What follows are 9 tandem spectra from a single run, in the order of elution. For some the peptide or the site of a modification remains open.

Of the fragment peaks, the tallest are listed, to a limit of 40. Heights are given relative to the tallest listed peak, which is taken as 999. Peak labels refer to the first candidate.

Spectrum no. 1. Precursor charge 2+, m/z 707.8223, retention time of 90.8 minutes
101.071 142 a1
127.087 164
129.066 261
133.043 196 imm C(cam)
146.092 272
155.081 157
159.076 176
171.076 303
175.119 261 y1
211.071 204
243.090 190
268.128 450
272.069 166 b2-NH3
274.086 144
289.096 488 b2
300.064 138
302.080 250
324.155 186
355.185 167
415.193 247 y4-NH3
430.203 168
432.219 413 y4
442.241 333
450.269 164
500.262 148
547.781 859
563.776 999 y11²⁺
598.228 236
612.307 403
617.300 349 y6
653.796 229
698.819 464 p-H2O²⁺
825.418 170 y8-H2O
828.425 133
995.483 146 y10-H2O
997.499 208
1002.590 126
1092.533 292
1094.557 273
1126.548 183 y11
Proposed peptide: QC[Carbamidomethyl]P[Oxidation]P[Oxidation]GP[Oxidation]IGQP[Oxidation]GSR [40%]

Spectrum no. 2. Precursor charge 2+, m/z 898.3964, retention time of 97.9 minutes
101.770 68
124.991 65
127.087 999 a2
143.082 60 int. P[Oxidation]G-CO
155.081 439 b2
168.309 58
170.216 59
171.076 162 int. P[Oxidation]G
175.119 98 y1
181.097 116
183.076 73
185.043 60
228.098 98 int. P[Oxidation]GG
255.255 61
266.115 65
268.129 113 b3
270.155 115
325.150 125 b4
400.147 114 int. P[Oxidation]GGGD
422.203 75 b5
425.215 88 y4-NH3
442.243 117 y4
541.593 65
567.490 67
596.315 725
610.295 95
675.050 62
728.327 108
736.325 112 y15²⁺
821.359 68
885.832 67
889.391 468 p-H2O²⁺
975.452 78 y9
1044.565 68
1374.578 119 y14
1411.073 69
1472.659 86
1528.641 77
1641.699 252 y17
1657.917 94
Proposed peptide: GPP[Oxidation]GPP[Oxidation]GGGDFTDGP[Oxidation]P[Oxidation]GPR [30%]

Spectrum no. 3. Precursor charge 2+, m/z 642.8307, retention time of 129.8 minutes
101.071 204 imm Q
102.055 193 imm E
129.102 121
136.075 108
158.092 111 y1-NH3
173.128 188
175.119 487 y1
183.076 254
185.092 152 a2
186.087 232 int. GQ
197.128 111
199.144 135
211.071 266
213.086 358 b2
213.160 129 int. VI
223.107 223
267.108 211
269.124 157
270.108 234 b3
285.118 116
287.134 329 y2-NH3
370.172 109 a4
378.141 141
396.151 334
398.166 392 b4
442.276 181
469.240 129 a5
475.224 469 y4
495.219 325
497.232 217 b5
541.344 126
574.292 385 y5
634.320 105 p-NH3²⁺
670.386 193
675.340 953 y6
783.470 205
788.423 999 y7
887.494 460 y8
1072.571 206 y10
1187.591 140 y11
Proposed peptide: PDGQVITVGNER [99%]
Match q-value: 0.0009
Termini: one end was not made by the enzyme
Order not shown by the fragments: G9-E11

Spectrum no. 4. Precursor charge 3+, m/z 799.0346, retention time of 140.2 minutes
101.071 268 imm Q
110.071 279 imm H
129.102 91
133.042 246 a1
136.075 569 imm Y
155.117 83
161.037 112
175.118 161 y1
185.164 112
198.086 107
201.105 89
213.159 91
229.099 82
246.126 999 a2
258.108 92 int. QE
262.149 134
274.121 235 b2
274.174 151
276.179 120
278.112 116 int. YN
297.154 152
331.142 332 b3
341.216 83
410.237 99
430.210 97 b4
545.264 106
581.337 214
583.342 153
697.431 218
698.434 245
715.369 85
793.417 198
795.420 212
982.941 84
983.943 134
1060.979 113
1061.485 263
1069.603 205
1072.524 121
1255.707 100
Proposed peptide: C[Carbamidomethyl]IGVQEYNC[Carbamidomethyl]SIYNPDGIHPR selected as M+3 [60%]

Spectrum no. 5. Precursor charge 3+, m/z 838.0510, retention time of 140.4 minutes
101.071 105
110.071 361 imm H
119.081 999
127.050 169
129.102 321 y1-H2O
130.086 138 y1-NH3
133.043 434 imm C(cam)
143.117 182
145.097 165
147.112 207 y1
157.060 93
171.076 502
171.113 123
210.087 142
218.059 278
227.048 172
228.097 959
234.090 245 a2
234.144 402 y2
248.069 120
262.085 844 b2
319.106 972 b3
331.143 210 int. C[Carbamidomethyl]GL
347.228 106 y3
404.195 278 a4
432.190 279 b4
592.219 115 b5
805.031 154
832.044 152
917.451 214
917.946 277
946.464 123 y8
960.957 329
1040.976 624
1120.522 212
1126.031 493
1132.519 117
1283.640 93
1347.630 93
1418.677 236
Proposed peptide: TC[Carbamidomethyl]GLC[Carbamidomethyl]SGTSGIANLGN[Deamidated]HTTMEISK selected as M+2 [50%]; TC[Carbamidomethyl]GLC[Carbamidomethyl]SGTSGIAN[Deamidated]LGNHTTMEISK selected as M+2 [40%]
Protein's organism: Brugia malayi

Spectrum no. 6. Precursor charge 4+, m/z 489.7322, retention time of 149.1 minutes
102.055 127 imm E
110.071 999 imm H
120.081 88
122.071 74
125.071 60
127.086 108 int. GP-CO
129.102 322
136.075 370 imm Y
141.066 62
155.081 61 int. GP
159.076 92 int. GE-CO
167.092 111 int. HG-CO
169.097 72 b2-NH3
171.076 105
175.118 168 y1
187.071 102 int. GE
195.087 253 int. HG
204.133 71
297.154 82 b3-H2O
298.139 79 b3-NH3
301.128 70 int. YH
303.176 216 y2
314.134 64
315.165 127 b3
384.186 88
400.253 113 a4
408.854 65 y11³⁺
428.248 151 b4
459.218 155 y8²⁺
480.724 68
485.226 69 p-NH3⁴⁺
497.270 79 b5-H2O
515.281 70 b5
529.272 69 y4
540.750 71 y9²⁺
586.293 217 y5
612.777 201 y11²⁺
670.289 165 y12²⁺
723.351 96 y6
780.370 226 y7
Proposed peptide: KGEISTN[Deamidated]GSYHGHGPEQR selected as M+1 [90%]
Protein's organism: Brugia malayi
Order not shown by the fragments: K1-E3, G8-S9, P15-E16

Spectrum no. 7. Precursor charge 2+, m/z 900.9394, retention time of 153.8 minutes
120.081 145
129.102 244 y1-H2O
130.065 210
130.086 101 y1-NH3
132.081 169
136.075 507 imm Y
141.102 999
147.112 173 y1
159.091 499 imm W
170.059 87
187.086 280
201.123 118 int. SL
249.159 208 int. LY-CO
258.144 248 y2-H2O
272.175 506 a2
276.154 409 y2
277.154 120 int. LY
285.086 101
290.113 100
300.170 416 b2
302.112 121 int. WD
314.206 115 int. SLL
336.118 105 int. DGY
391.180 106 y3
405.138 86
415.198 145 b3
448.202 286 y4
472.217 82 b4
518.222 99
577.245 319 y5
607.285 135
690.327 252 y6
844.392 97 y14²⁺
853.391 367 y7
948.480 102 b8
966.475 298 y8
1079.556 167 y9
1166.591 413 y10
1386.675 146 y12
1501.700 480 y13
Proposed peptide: LWDGYSLLYIEGN[Deamidated]EK [99%]
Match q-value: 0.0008
Order not shown by the fragments: none

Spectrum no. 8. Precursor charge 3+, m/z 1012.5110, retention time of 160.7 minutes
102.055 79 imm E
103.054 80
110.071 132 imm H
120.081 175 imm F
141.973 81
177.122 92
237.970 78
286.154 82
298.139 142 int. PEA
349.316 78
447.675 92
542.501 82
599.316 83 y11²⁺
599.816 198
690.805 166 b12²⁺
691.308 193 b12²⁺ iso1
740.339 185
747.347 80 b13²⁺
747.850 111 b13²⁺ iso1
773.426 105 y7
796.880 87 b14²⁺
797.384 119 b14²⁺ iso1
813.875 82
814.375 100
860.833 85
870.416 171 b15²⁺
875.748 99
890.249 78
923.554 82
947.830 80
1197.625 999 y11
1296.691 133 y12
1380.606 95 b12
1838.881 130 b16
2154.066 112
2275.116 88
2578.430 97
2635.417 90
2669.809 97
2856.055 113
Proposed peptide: IC[Carbamidomethyl]EPIGHVEETN[Deamidated]IVFVPTPEAYGPPIR [50%]

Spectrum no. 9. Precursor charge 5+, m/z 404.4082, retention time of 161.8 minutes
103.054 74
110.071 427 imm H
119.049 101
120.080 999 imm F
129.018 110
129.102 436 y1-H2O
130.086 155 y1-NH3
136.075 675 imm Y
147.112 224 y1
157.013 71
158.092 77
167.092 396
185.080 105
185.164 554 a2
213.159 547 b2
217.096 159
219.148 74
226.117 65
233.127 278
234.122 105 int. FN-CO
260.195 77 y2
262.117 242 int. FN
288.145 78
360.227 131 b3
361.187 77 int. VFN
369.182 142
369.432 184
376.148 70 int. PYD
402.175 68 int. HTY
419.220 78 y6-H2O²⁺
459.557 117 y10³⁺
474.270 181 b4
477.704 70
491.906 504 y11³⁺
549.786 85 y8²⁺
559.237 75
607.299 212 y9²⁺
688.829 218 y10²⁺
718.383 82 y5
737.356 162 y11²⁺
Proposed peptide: IVFNAPYDDKHTYH[Carbamidomethyl]IK [60%]; IVFNAPYDDKH[Carbamidomethyl]TYHIK [10%]

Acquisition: Species: Brugia malayi. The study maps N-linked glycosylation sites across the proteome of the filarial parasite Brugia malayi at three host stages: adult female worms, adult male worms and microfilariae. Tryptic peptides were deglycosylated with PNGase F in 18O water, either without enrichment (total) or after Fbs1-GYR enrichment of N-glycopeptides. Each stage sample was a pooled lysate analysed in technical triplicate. The sample: material: whole worms; time: adult male; treatment: PNGase F deglycosylation in 18O water; extract: total tryptic peptides (no enrichment). enzyme=trypsin. Instrument = Q Exactive.